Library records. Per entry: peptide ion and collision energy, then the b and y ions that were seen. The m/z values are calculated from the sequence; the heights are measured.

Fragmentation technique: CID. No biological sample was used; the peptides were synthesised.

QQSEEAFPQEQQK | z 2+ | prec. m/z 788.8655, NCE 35
257.124;13 [b2],
275.171;5 [y2],
344.156;4 [b3],
379.196;1 [y6^2],
403.230;15 [y3],
473.199;6 [b4],
532.273;26 [y4],
552.770;1 [y9^2],
602.242;15 [b5],
617.291;4 [y10^2],
660.331;20 [y5],
660.807;20 [y11^2],
673.279;43 [b6],
757.384;999 [y6],
820.347;96 [b7],
904.452;263 [y7],
917.400;3 [b8],
975.489;98 [y8],
1045.458;8 [b9],
1104.532;55 [y9],
1174.501;15 [b10],
1233.575;14 [y10],
1302.560;8 [b11],
1320.607;56 [y11],
1430.618;13 [b12],
1448.665;1 [y12]

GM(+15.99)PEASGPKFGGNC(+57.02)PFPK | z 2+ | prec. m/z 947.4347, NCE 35
391.234;10 [y3],
431.159;7 [b4],
436.203;5 [b9^2],
488.287;67 [y4],
502.197;20 [b5],
512.239;1 [y9^2],
576.287;1 [y10^2],
589.229;19 [b6],
624.813;2 [y11^2],
646.250;16 [b7],
648.317;24 [y5],
653.324;15 [y12^2],
696.840;45 [y13^2],
703.795;6 [b14^2],
732.359;111 [y14^2],
743.303;3 [b8],
752.321;6 [b15^2],
762.360;13 [y6],
796.880;15 [y15^2],
819.382;39 [y7],
825.856;16 [b16^2],
845.406;999 [y16^2],
871.398;29 [b9],
874.382;5 [b17^2],
876.403;119 [y8],
918.924;12 [y17^2],
1018.466;24 [b10],
1023.472;108 [y9],
1075.488;12 [b11],
1132.509;12 [b12],
1151.567;14 [y10],
1246.552;20 [b13],
1248.619;120 [y11],
1305.641;171 [y12],
1392.673;119 [y13],
1406.583;56 [b14],
1463.710;53 [y14],
1650.704;85 [b16],
1689.805;26 [y16]

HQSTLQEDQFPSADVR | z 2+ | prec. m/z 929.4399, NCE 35
266.125;33 [b2],
274.187;316 [y2],
353.157;32 [b3],
389.214;59 [y3],
454.204;14 [b4],
460.235;13 [y8^2],
460.251;13 [y4],
470.212;5 [b8^2],
534.241;11 [b9^2],
547.283;53 [y5],
567.289;106 [b5],
644.336;999 [y6],
646.299;12 [y11^2],
656.302;6 [b11^2],
695.347;152 [b6],
702.841;13 [y12^2],
735.336;7 [b13^2],
753.365;21 [y13^2],
791.405;380 [y7],
824.390;199 [b7],
842.384;60 [b15^2],
860.910;112 [y15^2],
919.463;450 [y8],
939.417;344 [b8],
1034.490;356 [y9],
1067.475;236 [b9],
1163.533;409 [y10],
1214.544;743 [b10],
1291.591;352 [y11],
1311.596;31 [b11],
1398.628;27 [b12],
1404.675;222 [y12],
1469.666;88 [b13],
1505.723;190 [y13],
1584.693;957 [b14],
1592.755;849 [y14],
1683.761;109 [b15],
1720.814;38 [y15]

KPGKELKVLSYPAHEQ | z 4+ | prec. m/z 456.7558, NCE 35
137.762;2 [b4^3],
147.076;19 [y1],
180.776;2 [b5^3],
206.139;1 [b4^2],
207.093;1 [y3^2],
226.155;16 [b2],
261.169;2 [b7^3],
276.119;14 [y2],
291.138;829 [y5^2],
294.192;2 [b8^3],
327.203;12 [b6^2],
331.887;5 [b9^3],
360.897;12 [b10^3],
372.669;33 [y6^2],
391.208;10 [y10^3],
391.250;10 [b7^2],
411.271;37 [b4],
413.178;28 [y3],
415.252;648 [b11^3],
428.903;16 [y11^3],
440.784;29 [b8^2],
447.603;154 [b12^3],
471.282;15 [b13^3],
472.727;3 [y8^2],
484.215;89 [y4],
497.326;55 [b9^2],
514.616;13 [y13^3],
516.968;50 [b14^3],
522.261;43 [y9^2],
533.623;44 [y14^3],
540.842;163 [b10^2],
559.982;130 [b15^3],
565.974;84 [y15^3],
581.268;645 [y5],
586.309;6 [y10^2],
622.374;999 [b11^2],
642.851;3 [y11^2],
653.398;4 [b6],
706.419;9 [b13^2],
707.372;4 [y12^2],
744.331;7 [y6],
771.420;1 [y13^2],
781.493;2 [b7],
831.363;1 [y7],
848.457;1 [y15^2],
880.561;1 [b8],
944.447;1 [y8],
993.646;1 [b9],
1080.678;1 [b10]

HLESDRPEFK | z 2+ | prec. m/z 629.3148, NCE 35
251.150;458 [b2],
294.181;144 [y2],
380.193;53 [b3],
396.206;2 [y6^2],
418.206;5 [b7^2],
423.224;3 [y3],
467.225;19 [b4],
482.728;113 [b8^2],
504.243;8 [y8^2],
520.277;114 [y4],
556.262;282 [b9^2],
560.785;261 [y9^2],
582.252;395 [b5],
676.378;416 [y5],
738.353;125 [b6],
791.405;56 [y6],
835.406;6 [b7],
878.437;320 [y7],
964.448;351 [b8],
1007.479;999 [y8],
1111.517;64 [b9],
1120.563;227 [y9]

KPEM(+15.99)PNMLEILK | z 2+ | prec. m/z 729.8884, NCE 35
226.155;32 [b2],
260.197;115 [y2],
355.198;51 [b3],
357.168;65 [b6^2],
373.281;80 [y3],
422.688;41 [b7^2],
479.230;15 [b8^2],
479.276;15 [y8^2],
502.233;111 [b4],
502.324;111 [y4],
543.752;73 [b9^2],
600.294;679 [b10^2],
615.408;56 [y5],
617.315;112 [y10^2],
656.836;519 [b11^2],
665.841;999 [y11^2],
713.329;195 [b6],
746.448;52 [y6],
844.369;18 [b7],
860.491;36 [y7],
957.453;81 [b8],
957.544;81 [y8],
1086.496;70 [b9],
1104.579;77 [y9],
1199.580;250 [b10],
1233.622;63 [y10],
1312.664;143 [b11],
1330.675;128 [y11]

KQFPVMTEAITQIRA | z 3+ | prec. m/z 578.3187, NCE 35
180.124;2 [y3^2],
244.153;16 [y4^2],
246.156;182 [y2],
251.145;12 [b4^2],
257.161;8 [b2],
294.677;51 [y5^2],
351.219;65 [y6^2],
359.240;531 [y3],
366.199;22 [b6^2],
386.737;47 [y7^2],
404.229;117 [b3],
416.723;49 [b7^2],
451.259;18 [y8^2],
481.244;150 [b8^2],
487.299;367 [y4],
501.282;51 [b4],
501.783;51 [y9^2],
516.763;503 [b9^2],
567.303;119 [y10^2],
573.305;1 [b10^2],
588.346;589 [y5],
600.350;75 [b5],
623.829;548 [b11^2],
665.363;60 [y12^2],
687.858;999 [b12^2],
701.430;253 [y6],
731.391;116 [b6],
738.898;33 [y13^2],
744.400;687 [b13^2],
772.468;133 [y7],
802.927;48 [y14^2],
822.451;172 [b14^2],
832.439;45 [b7],
901.510;28 [y8],
961.481;46 [b8],
1002.558;14 [y9],
1032.518;73 [b9],
1133.598;1 [y10],
1145.602;31 [b10],
1232.667;1 [y11],
1246.650;8 [b11],
1329.719;1 [y12],
1374.709;1 [b12]